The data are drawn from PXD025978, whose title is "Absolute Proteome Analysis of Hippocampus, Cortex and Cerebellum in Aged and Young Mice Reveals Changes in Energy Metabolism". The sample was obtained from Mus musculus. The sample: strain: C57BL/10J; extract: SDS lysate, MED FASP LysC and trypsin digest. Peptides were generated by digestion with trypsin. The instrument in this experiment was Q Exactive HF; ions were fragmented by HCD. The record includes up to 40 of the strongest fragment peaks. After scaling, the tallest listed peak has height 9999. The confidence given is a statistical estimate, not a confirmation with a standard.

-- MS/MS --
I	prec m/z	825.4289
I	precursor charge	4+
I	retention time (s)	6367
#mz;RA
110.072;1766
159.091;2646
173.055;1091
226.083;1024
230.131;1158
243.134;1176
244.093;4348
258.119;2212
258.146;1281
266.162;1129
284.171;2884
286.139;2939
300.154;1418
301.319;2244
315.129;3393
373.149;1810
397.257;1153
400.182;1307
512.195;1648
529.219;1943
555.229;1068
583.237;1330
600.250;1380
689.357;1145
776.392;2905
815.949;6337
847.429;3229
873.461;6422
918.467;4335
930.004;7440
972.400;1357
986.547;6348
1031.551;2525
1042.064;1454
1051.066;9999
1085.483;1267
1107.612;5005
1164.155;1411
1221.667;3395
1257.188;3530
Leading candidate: DGLNEAWADLLELIDTRTQILAASYELHK
Confidence: firm, 99%
Also possible: none
Modifications: none
Molecular formula: C147H232N38O48
Monoisotopic mass: 3297.6881 Da
Protein match: Spectrin beta chain, non-erythrocytic 1 (Sptbn1, Q62261)
Order taken from the database: D1-G2, A6-W7, T16-I20, Y25-E26, H28-K29
What each peak is:
m/z 1051.066: y18++
m/z 930.004: y16++
m/z 873.461: y15++
m/z 986.547: y17++
m/z 815.949: y14++
m/z 1107.612: y19++
m/z 244.093: NE internal
m/z 918.467: y8+
m/z 1257.188: y22++
m/z 1221.667: y21++
m/z 315.129: NEA internal
m/z 847.429: y7+
m/z 286.139: b3+
m/z 776.392: y6+
m/z 284.171: y2+
m/z 159.091: immonium W
m/z 1031.551: y9+
m/z 529.219: b5+
m/z 373.149: WAD internal
m/z 110.072: immonium H
m/z 512.195: b5-NH3+
m/z 1042.064: y18-H2O++
m/z 300.154: ADL internal
m/z 1164.155: y20++
m/z 972.400: b9+
m/z 583.237: b6-NH3+
m/z 400.182: b4+
m/z 258.146: a3+
m/z 1085.483: b10+
m/z 243.134: LE internal
m/z 397.257: y3+
m/z 689.357: y5+
m/z 266.162: y2-H2O+
m/z 173.055: b2+
m/z 226.083: NE-H2O internal